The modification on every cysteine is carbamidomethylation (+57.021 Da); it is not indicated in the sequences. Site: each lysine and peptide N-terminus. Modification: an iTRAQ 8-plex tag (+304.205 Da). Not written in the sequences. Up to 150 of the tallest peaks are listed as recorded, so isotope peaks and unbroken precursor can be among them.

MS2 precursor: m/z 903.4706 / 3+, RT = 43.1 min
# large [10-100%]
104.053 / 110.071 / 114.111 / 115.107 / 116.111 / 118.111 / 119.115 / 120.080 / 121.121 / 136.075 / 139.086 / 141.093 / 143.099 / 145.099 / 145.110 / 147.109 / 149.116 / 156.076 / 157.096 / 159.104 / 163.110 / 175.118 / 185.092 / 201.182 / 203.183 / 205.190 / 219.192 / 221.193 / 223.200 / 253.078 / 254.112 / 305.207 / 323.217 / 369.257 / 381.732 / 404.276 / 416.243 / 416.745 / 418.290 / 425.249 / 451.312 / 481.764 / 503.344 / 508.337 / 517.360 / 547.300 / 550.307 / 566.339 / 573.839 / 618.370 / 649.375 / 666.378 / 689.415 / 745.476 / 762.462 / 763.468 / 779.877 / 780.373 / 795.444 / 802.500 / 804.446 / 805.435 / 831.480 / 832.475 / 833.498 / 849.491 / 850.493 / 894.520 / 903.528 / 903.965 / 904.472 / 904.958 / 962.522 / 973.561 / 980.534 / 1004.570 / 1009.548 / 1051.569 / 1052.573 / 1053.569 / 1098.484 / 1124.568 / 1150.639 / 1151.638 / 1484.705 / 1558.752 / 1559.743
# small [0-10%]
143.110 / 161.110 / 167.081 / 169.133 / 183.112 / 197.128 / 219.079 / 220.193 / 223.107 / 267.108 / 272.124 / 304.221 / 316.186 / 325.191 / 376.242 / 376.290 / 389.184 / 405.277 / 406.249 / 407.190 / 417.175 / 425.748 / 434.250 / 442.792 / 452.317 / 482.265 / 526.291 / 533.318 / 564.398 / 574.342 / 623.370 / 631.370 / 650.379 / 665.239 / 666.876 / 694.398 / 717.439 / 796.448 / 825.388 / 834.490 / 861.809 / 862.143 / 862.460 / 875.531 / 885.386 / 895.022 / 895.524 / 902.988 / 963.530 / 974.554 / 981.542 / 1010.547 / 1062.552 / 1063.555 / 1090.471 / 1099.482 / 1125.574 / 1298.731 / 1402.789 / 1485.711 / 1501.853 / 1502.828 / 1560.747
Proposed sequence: TGSVISMAVPSSYN[Deamidated]DVTQDK [confident]
Calculated monoisotopic mass: 2707.3836 Da | Mass error: +2.4 ppm | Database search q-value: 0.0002 | Observed mass: 2707.390 Da | Residues the ladder does not order: T1-S3, P10-Y13
Peak assignments: 114.111: tag reporter; 116.111: tag reporter; 121.121: tag reporter; 115.107: tag reporter; 119.115: tag reporter; 118.111: tag reporter; 451.312: y1; 1051.569: b8; 831.480: b6-H2O; 104.053: imm(M); 849.491: b6; 1052.573: b8 iso1; 649.375: b4; 1150.639: b9; 136.075: imm(Y); 762.462: b5; 795.444: y4; 1124.568: y7; 1558.752: y11; 779.877: y11²⁺; 894.520: y5; 980.534: b7; 254.112: int PSS-H2O; 1151.638: b9 iso1; 1009.548: y6; 1559.743: y11 iso1; 962.522: b7-H2O; 566.339: y2; 850.493: b6 iso1; 550.307: b3; 780.373: y11²⁺ iso1; 1053.569: b8 iso2; 763.468: b5 iso1; 1125.574: y7 iso1; 272.124: int PSS; 796.448: y4 iso1; 895.524: y5 iso1; 452.317: y1 iso1; 694.398: y3; 650.379: b4 iso1; 631.370: b4-H2O; 665.239: int PSSYN[Deamidated]D; 1010.547: y6 iso1; 981.542: b7 iso1; 389.184: int SMAV; 963.530: b7-H2O iso1; 1560.747: y11 iso2

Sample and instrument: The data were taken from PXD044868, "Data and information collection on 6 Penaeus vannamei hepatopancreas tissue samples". Sample: Penaeus vannamei. Conditions of this sample: material: hepatopancreas; treatment: white spot syndrome virus infection; time: 12 h post infection. Peptides were produced with trypsin as the protease. The data come from Q Exactive HF.